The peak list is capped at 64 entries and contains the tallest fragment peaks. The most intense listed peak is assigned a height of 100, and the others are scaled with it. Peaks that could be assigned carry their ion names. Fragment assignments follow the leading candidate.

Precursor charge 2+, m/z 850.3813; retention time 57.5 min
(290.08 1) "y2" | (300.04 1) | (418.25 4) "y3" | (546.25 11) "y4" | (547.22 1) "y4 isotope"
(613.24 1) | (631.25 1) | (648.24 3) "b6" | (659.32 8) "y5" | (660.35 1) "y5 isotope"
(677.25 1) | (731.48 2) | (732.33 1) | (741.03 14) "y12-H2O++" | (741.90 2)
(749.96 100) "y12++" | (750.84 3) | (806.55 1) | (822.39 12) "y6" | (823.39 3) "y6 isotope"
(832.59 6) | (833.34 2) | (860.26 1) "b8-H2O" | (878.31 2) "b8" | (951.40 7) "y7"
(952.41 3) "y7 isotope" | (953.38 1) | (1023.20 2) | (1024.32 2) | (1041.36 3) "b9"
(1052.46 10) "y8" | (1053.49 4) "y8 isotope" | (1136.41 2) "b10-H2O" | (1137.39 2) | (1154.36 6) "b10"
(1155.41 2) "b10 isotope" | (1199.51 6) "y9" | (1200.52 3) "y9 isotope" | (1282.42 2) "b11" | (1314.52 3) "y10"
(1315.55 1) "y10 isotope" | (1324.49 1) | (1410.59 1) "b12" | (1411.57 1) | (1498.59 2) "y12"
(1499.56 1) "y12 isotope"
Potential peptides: {"SNPSDFTEYIQQDR": "99%"}
Modifications: none
Elemental formula: C72H106N20O28
Mass error: -0.3 ppm
Intensity explained: 88%
Precursor neutral mass: 1698.748 Da
Residues whose order the peaks leave open: S1-N2, P3-S4, D13-R14

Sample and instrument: Enzyme used for proteolysis: trypsin. Instrument: LTQ Orbitrap Velos, CID. Low-resolution MS/MS; allow 0.5 m/z on fragment masses.